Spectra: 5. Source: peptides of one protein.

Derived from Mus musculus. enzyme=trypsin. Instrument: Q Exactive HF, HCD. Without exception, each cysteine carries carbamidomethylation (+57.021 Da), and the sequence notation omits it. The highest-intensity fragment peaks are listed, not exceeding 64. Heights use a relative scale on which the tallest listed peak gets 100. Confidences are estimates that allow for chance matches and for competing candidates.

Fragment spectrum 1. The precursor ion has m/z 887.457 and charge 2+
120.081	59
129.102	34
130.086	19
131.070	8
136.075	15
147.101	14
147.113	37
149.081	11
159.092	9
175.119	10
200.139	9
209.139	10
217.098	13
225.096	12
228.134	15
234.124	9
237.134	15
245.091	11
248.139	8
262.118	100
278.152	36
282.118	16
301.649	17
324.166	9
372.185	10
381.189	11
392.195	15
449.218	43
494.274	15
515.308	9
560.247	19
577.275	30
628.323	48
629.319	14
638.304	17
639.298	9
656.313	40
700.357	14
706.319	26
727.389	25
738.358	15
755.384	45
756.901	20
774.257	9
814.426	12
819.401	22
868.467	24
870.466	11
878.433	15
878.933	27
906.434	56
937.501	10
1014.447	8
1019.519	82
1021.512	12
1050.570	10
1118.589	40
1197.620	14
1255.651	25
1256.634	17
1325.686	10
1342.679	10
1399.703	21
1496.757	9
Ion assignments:
262.118,b2
1019.519,y9
120.081,Imm-F
906.434,y8
628.323,y11(2+)
755.384,b7
449.218,y4
656.313,b6
1118.589,y10
147.113,y1
278.152,y2
129.102,y1-18
577.275,y5
878.933,parent-17(2+)
706.319,y6
1255.651,y11
727.389,a7
868.467,b8
819.401,y7
1399.703,y13
756.901,y14(2+)
130.086,y1-17
560.247,y5-17
638.304,b6-18
282.118,internal-GSH
237.134,internal-HV
392.195,y3
228.134,internal-NL
738.358,b7-17
1197.620,b11
700.357,y13(2+)
225.096,internal-SH
381.189,internal-GSHV
245.091,b2-17
1325.686,b12
1050.570,b10-18
372.185,internal-NLGS
209.139,internal-HV-28
1342.679,y12
234.124,a2
200.139,internal-NL-28
1496.757,b14
324.166,internal-SHV
Candidate peptides:
  FNLGSHVLSLEQGNMK (0.99)

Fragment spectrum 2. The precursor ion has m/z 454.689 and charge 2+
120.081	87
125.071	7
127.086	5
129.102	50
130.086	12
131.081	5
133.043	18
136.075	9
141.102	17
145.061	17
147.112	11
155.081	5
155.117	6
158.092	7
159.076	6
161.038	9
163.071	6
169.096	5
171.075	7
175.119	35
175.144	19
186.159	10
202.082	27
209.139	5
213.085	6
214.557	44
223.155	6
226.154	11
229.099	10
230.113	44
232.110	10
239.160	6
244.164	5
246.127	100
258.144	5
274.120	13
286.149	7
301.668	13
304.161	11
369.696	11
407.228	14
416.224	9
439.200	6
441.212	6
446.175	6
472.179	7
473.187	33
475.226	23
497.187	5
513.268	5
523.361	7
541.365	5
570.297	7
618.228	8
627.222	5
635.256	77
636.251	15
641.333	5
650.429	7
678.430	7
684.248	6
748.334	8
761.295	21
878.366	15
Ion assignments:
246.127,a2
635.256,y5
175.119,y1
475.226,y4
133.043,a1
274.120,b2
304.161,y2
618.228,y5-17
748.334,y6
158.092,y1-17
286.149,y2-18
446.175,parent-17(2+)
Candidate peptides:
  CICGNER (0.99)

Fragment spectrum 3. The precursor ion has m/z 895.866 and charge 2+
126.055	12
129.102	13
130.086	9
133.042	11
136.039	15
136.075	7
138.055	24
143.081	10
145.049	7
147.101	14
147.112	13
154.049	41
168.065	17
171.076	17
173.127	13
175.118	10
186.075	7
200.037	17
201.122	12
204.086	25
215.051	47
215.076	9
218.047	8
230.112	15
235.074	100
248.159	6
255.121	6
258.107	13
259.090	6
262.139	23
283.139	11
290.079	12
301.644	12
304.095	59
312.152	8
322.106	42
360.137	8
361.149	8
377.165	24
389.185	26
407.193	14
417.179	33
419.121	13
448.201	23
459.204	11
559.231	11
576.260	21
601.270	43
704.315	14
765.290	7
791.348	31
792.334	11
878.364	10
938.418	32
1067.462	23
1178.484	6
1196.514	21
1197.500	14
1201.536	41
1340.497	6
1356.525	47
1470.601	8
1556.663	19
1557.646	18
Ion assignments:
235.074,b2
304.095,b3-18
1356.525,y11
322.106,b3
417.179,b4-18
938.418,y8
791.348,y7
377.165,y3
448.201,y4
1067.462,y9
262.139,y2
1196.514,y10
576.260,y5
1556.663,y13
171.076,b2-64
704.315,y6
419.121,internal-CEE
258.107,b3-64
173.127,internal-SI-28
147.112,y1
129.102,y1-18
290.079,internal-CE
201.122,internal-SI
559.231,y5-17
133.042,Imm-C(cam)
130.086,y1-17
361.149,internal-SIC
360.137,y3-17
1178.484,y10-18
259.090,internal-EE
Candidate peptides:
  SM[+15.9949]SICEEFSQQADDK (0.99)

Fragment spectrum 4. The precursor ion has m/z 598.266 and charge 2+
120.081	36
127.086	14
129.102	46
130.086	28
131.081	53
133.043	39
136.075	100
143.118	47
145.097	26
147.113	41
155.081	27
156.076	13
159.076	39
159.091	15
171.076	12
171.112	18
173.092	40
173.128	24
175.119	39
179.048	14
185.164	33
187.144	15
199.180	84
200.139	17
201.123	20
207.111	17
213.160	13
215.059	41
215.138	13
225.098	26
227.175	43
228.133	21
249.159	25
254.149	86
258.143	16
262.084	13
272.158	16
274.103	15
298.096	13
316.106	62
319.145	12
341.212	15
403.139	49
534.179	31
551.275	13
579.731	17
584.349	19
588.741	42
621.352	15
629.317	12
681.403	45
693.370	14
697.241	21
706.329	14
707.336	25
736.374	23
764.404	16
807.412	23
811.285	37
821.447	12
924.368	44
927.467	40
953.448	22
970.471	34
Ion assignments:
136.075,Imm-Y
254.149,b3-18
316.106,y2
403.139,y3
924.368,y7
173.092,b2
133.043,Imm-C(cam)
811.285,y6
534.179,y4
155.081,b2-18
145.097,a2
697.241,y5
272.158,b3
179.048,y1
298.096,y2-18
Candidate peptides:
  ATVLNYMSHC (0.99)

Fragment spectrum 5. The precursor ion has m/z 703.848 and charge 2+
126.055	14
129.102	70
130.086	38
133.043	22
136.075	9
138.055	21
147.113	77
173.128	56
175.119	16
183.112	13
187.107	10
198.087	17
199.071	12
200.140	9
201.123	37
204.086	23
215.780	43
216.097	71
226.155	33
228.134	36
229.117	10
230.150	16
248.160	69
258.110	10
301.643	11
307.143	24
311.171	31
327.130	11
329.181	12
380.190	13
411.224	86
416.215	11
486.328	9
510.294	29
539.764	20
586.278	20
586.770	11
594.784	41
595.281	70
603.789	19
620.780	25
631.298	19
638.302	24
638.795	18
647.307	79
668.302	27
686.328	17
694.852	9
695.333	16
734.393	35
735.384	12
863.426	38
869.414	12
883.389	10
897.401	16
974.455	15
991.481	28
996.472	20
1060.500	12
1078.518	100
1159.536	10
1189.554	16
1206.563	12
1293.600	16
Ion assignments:
1078.518,y9
411.224,y3
647.307,y11(2+)
147.113,y1
216.097,internal-SQ
129.102,y1-18
595.281,y10-17(2+)
248.160,y2
173.128,a2
594.784,y10-18(2+)
130.086,y1-17
863.426,y7
201.123,b2
311.171,b3-18
510.294,y4
991.481,y8
638.302,y11-18(2+)
539.764,y9(2+)
996.472,b9
603.789,y10(2+)
638.795,y11-17(2+)
198.087,internal-SQ-18
695.333,parent-17(2+)
1189.554,y10-17
230.150,y2-18
1293.600,y11
897.401,b8
974.455,y8-17
183.112,b2-18
1206.563,y10
1060.500,y9-18
869.414,a8
329.181,b3
416.215,b4
1159.536,b10
258.110,internal-QE
136.075,Imm-Y
Candidate peptides:
  ISQSQESHVYTK (0.99)

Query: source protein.
Pregnancy zone protein (Pzp, Q61838).

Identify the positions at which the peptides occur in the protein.
SMSICEEFSQQADDK (282-296), FNLGSHVLSLEQGNMK (505-520), ATVLNYMSHC (824-833), CICGNER (859-865), ISQSQESHVYTK (1148-1159).

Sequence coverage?
Coverage: 60 of 1495 residues, 4%.